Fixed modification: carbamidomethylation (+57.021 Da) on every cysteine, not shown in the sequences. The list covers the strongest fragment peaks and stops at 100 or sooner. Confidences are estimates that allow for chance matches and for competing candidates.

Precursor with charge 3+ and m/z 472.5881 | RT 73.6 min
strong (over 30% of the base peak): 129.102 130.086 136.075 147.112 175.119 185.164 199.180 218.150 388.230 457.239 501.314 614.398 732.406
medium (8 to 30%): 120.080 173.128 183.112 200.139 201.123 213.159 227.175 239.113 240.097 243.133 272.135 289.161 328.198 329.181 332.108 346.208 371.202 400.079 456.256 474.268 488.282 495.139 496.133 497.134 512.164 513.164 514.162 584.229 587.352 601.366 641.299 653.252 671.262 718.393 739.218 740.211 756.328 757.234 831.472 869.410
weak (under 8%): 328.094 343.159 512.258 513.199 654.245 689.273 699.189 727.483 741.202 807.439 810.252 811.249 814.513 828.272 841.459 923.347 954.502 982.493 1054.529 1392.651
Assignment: QATDDASLLIVNR 0.99
Mods: none; Molecular formula: C59H102N18O22; Bond coverage: 7 of 12; Measured neutral mass: 1414.742 Da; Residues whose order the peaks leave open: Q1-A6
Ions assigned:
175.119 → y1
272.135 → y2-NH3
289.161 → y2
332.108 → internal-TDD
371.202 → y3-NH3
388.230 → y3
501.314 → y4
584.229 → b6-H2O
614.398 → y5
671.262 → b7-H2O
689.273 → b7
727.483 → y6
814.513 → y7
Probably mixed in: LVMLNNLK [z=2] - y1 147.112, b2 213.159, y4 488.282, y5 601.366, y6 732.406, y7 831.472

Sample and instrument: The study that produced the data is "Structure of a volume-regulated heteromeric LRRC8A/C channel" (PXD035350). Species listed for the study: Homo sapiens and Mus musculus. The peptides result from digestion with trypsin. Data were collected on Orbitrap Exploris 480.